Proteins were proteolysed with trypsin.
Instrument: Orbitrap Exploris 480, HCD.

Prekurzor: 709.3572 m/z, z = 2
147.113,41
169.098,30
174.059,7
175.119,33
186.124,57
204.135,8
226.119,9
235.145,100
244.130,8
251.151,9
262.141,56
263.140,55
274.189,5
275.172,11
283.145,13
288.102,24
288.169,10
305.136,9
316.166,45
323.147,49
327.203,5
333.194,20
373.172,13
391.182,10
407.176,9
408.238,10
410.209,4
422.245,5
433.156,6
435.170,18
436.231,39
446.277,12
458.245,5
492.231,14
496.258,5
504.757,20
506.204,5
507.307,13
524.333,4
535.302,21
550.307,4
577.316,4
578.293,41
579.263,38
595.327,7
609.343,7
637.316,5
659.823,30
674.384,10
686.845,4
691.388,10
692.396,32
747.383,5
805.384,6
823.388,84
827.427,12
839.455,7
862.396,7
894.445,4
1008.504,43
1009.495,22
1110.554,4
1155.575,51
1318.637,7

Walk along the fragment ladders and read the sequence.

The 2+ precursor at m/z 709.3572 corresponds to a neutral mass of 1416.700 Da.

The y-ion series, read from the C-terminus, with a start of 19.018 (water plus a proton):
y1 147.113: +128.095 = K
y2 262.141: +115.028 = D
y3 391.182: +129.041 = E
y4 492.231: +101.049 = T
y5 579.263: +87.032 = S
y7 823.388: +244.125 = a gap consistent with F + P, or L/I + M
y8 1008.504: +185.116 = K(+57.02)
y9 1155.575: +147.071 = F
y10 1318.637: +163.062 = Y
MH+ minus the last y ion: 99.07 = V

Here is the b series, read from the N-terminus and starting from a proton (1.007):
b2 263.140: +262.133 = a gap consistent with V + Y
b3 410.209: +147.069 = F
b4 595.327: +185.118 = K(+57.02)
b6 839.455: +244.128 = a gap consistent with F + P, or L/I + M

Partial sequence: VYFK[Carbamidomethyl][244.128 Da]STEDK.

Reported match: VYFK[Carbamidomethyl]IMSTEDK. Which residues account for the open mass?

The gap of 244.128 is IM, calculated 244.125.
Its calculated mass is 1416.696 Da, and the precursor gives 1416.700.

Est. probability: 90%
What each peak is:
m/z 147.113: y1
m/z 262.141: y2
m/z 391.182: y3
m/z 492.231: y4
m/z 579.263: y5
m/z 823.388: y7
m/z 1008.504: y8
m/z 504.757: y8^2
m/z 1155.575: y9
m/z 578.293: y9^2
m/z 1318.637: y10
m/z 659.823: y10^2
m/z 263.140: b2
m/z 410.209: b3
m/z 595.327: b4
m/z 839.455: b6
m/z 244.130: y2-H2O
m/z 373.172: y3-H2O
m/z 805.384: y7-H2O
m/z 577.316: b4-H2O
m/z 691.388: b5-NH3
m/z 235.145: a2
m/z 333.194: internal FK[Carbamidomethyl]
m/z 433.156: internal STED
m/z 446.277: internal FK[Carbamidomethyl]I
m/z 496.258: internal YFK[Carbamidomethyl]
m/z 609.343: internal YFK[Carbamidomethyl]I